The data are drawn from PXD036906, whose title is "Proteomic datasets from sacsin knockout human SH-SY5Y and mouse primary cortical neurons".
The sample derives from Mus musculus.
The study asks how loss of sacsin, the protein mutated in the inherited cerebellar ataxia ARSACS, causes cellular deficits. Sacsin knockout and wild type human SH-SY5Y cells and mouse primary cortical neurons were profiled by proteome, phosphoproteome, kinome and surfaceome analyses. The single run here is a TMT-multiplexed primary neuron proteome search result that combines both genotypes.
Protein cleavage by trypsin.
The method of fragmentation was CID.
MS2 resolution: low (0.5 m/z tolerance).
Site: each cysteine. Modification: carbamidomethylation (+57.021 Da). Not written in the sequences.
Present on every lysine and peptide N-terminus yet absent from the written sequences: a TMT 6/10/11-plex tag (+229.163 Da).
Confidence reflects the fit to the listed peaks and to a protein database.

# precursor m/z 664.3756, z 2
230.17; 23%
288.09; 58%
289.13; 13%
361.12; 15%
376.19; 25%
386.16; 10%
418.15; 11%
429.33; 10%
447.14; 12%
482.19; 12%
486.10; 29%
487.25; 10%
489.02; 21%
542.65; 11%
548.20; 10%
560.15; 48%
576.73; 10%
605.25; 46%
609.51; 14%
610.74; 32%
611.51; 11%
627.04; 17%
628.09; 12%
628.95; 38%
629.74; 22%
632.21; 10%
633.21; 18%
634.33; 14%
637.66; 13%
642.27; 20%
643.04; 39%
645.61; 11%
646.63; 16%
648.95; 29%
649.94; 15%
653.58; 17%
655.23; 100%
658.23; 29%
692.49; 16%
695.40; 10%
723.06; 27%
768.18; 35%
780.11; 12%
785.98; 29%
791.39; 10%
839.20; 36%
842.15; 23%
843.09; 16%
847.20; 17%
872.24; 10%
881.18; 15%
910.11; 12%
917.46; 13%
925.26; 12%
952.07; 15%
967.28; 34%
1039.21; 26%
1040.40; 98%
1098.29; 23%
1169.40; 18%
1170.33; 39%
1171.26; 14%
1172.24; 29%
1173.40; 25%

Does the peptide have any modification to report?
No, none to report.

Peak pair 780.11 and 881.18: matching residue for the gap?
The difference is 101.07, which corresponds to threonine (T), residue mass 101.05.

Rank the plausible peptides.
1. MGAAYGTAK - 0.99

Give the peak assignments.
361.12 [b1] | 376.19 [y1] | 418.15 [b2] | 447.14 [y2] | 489.02 [b3] | 548.20 [y3] | 560.15 [b4] | 605.25 [y4] | 655.23 [precursor-H2O 2+] | 723.06 [b5] | 768.18 [y5] | 780.11 [b6] | 839.20 [y6] | 881.18 [b7] | 910.11 [y7] | 952.07 [b8] | 967.28 [y8]

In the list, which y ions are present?
y1, y2, y3, y4, y5, y6, y7 and y8.